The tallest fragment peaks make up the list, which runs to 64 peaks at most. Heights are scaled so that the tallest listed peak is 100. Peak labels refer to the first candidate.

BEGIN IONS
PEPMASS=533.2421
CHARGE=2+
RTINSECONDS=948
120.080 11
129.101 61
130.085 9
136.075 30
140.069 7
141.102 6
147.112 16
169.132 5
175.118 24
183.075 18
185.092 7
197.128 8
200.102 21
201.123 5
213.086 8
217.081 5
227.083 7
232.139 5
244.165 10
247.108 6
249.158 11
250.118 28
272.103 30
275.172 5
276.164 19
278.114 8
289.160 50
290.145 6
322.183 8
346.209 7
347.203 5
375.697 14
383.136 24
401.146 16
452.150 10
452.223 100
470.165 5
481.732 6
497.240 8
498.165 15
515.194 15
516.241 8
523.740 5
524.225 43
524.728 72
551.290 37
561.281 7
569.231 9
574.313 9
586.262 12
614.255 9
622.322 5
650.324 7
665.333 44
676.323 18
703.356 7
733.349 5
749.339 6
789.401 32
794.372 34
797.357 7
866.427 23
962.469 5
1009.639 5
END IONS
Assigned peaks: no assignments
Hits: no reliable match
Precursor neutral mass: 1064.470 Da

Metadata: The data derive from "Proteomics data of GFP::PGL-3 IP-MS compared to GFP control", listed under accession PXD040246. Taxonomy: Caenorhabditis elegans. Recorded for this sample: material: embryos; treatment: heat stress (26 °C); extract: GFP-Trap immunoprecipitation. Digested with trypsin. Recorded with HCD fragmentation (instrument: Orbitrap Exploris 480).